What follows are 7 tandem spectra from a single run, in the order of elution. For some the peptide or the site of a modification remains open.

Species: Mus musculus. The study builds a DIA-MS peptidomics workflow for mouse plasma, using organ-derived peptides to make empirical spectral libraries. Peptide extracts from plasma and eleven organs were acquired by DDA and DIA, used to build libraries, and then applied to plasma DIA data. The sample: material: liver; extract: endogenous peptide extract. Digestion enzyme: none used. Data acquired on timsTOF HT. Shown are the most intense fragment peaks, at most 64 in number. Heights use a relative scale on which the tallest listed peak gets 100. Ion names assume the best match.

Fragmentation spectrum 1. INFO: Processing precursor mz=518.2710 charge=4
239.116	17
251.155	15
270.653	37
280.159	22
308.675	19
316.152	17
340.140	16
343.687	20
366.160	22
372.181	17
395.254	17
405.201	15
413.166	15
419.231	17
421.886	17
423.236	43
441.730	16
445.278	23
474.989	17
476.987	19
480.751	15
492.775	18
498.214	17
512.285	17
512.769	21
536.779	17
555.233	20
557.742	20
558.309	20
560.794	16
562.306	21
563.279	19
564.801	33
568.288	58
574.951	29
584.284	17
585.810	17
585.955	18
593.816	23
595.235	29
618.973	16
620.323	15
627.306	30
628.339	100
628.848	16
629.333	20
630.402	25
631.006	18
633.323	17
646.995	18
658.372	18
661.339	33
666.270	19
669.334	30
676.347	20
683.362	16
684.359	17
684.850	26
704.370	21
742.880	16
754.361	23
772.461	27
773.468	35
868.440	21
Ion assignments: 445.278 = y4; 630.402 = y6; 772.461 = y8; 628.339 = y13^2; 419.231 = y13^3; 742.880 = y15^2; 423.236 = b4; 584.284 = b11^2; 646.995 = b19^3; 683.362 = y14-H2O^2; 568.288 = b5-H2O; 669.334 = b6-H2O; 868.440 = b8-H2O
Suggested sequence: AIHTYTQAGSHMAAKGKANL
Chance of being right: 0.90

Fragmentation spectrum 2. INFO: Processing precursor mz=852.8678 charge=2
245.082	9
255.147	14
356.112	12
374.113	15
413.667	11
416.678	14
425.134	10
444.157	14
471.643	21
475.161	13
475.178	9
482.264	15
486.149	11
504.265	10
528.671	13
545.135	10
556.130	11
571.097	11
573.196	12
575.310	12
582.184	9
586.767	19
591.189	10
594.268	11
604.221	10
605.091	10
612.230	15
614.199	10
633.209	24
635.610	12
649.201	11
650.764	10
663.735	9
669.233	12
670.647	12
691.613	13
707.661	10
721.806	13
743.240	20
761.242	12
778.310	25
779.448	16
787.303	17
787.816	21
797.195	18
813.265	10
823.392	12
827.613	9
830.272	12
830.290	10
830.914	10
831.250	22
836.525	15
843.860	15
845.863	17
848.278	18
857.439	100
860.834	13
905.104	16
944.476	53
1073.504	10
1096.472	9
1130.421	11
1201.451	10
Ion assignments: 504.265 = y4; 575.310 = y5; 857.439 = y8; 944.476 = y9; 1073.504 = y10; 374.113 = b3; 761.242 = b6; 848.278 = b7; 1130.421 = b10; 1201.451 = b11; 787.303 = b14^2; 356.112 = b3-H2O; 614.199 = b5-H2O; 743.240 = b6-H2O; 830.272 = b7-H2O; 778.310 = b14-H2O^2; 843.860 = precursor-H2O^2
Suggested sequence: EEDEEESPGQAKDEL
Chance of being right: 0.90

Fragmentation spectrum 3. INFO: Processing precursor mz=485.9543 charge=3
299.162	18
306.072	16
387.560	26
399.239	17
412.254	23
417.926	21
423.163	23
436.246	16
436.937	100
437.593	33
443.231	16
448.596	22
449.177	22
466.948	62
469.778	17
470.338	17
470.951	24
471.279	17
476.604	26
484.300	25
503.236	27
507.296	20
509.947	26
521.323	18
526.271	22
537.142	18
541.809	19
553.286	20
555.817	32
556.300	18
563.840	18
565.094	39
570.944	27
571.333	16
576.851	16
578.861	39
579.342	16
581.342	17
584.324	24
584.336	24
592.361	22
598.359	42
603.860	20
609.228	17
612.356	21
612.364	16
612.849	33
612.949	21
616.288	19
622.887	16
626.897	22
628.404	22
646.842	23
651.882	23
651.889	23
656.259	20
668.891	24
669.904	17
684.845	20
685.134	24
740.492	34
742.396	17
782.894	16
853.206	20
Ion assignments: 622.887 = y11^2; 466.948 = y13^3; 526.271 = b5; 299.162 = b6^2; 555.817 = b11^2; 612.356 = b12^2; 668.891 = b13^2
Suggested sequence: GPGKWAGARKTILT
Chance of being right: 0.90

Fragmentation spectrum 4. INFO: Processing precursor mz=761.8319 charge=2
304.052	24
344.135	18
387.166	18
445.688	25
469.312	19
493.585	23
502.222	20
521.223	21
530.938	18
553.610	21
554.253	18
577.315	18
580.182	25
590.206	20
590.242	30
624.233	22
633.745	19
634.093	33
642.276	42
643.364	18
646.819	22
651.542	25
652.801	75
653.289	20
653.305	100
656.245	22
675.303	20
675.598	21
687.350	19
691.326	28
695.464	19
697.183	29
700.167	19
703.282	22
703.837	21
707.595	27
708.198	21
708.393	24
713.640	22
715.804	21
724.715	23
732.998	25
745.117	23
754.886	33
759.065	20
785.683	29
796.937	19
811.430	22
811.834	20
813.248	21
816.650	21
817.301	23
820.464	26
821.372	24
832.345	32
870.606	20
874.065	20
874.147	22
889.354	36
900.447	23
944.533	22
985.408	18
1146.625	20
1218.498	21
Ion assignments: 521.223 = y5; 691.326 = y7; 590.206 = b6; 703.282 = b7; 832.345 = b8; 889.354 = b9; 1218.498 = b12; 985.408 = b10-NH3
Suggested sequence: DSGNTDIEGIDTTNA
Chance of being right: 0.90

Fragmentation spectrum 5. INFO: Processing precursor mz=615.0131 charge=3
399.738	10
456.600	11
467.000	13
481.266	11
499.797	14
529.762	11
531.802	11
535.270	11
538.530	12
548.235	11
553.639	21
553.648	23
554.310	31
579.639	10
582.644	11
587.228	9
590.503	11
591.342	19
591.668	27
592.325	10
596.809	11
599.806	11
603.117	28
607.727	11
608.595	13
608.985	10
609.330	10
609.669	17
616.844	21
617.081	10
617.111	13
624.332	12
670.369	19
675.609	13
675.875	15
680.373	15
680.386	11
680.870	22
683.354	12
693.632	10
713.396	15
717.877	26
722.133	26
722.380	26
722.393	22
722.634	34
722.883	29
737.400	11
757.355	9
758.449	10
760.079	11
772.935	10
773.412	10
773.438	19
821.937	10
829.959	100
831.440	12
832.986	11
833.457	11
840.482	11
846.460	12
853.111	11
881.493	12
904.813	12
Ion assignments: 670.369 = y5; 399.738 = y6^2; 499.797 = y8^2; 680.373 = y11^2; 772.935 = y13^2; 829.959 = y14^2; 553.639 = y14^3; 881.493 = y7-H2O; 713.396 = b7-NH3; 609.330 = precursor-NH3^3; 609.669 = precursor-NH3^3 13C; 680.870 = y11^2 13C
Suggested sequence: AINGKVFDVTKGRKFY
Chance of being right: 0.90

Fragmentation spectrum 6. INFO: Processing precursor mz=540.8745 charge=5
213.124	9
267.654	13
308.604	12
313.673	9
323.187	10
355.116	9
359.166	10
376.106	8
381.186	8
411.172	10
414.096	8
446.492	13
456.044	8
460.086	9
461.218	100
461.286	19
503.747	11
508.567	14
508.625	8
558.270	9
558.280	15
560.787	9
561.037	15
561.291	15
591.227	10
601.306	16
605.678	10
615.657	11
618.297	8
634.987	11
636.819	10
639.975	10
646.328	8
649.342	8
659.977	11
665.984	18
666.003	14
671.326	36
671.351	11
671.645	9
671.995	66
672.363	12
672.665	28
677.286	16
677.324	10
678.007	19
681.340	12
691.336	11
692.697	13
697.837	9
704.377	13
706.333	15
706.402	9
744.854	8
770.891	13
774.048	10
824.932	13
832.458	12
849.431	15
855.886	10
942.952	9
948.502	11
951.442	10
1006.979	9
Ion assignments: 461.286 = y3; 704.377 = y5; 832.458 = y6; 706.333 = y10^2; 677.324 = y16^3; 461.218 = b4; 558.270 = b5; 671.351 = b6; 942.952 = y15-NH3^2; 1006.979 = y16-NH3^2; 636.819 = b12-NH3^2
Suggested sequence: M(+15.99)KANPIQGFSAKWDYDKNEWKK
Chance of being right: 0.90

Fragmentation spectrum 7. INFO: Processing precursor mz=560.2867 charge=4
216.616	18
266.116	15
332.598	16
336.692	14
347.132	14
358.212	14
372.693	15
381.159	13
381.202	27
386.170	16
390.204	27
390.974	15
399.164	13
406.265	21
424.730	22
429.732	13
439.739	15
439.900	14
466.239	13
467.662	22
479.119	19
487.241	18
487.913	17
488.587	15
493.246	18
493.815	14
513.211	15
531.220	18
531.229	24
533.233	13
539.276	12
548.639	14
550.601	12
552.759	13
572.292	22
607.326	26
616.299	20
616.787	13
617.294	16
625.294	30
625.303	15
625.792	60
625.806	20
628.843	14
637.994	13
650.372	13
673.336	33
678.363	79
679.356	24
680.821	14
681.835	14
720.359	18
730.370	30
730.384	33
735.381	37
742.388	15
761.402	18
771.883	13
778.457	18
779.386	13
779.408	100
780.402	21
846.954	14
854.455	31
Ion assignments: 779.386 = b6; 625.303 = b11^2; 730.370 = b13^2; 616.299 = b11-H2O^2; 616.787 = b11-NH3^2; 673.336 = b12-NH3^2; 617.294 = b11-NH3^2 13C; 625.806 = b11^2 13C
Suggested sequence: TM(+15.99)RFNIPTGTNLPPVTFTSQ
Chance of being right: 0.50
Not ruled out: anything else (0.50)